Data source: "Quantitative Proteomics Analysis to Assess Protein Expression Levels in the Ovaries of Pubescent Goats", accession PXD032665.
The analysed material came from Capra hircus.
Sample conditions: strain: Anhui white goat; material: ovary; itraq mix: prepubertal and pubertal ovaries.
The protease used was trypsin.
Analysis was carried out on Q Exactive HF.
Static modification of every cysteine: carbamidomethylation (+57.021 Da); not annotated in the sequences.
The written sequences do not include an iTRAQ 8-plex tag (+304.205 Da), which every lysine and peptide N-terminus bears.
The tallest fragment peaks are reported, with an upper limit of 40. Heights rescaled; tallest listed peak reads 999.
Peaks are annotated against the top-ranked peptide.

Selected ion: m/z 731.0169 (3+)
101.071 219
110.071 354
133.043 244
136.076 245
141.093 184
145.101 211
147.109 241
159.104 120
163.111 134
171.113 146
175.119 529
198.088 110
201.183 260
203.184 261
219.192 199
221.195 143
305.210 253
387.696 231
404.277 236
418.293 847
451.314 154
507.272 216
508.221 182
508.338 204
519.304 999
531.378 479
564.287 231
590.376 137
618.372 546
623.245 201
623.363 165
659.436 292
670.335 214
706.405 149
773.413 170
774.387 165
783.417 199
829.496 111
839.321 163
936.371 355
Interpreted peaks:
imm Q	101.071
imm C(cam)	133.043
y(1)	175.119
whole tag	305.210
b(1)	418.293
y(4)	508.221
b(2)	531.378
y(5)	623.245
b(3)	659.436
y(7)	839.321
y(8)	936.371
Top candidate: LLQTCFSTPTDDSMDR
Estimated probability: 99%
Precursor mass error: +2.2 ppm; Intensity explained: 36%; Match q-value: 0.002; From protein: Hsp70-binding protein 1 (HSPBP1, A0A452G029); Location: 342-357; Precursor neutral mass: 2190.029 Da; Order not fixed by the main ion series: T4-T8, T10-D11, S13-D15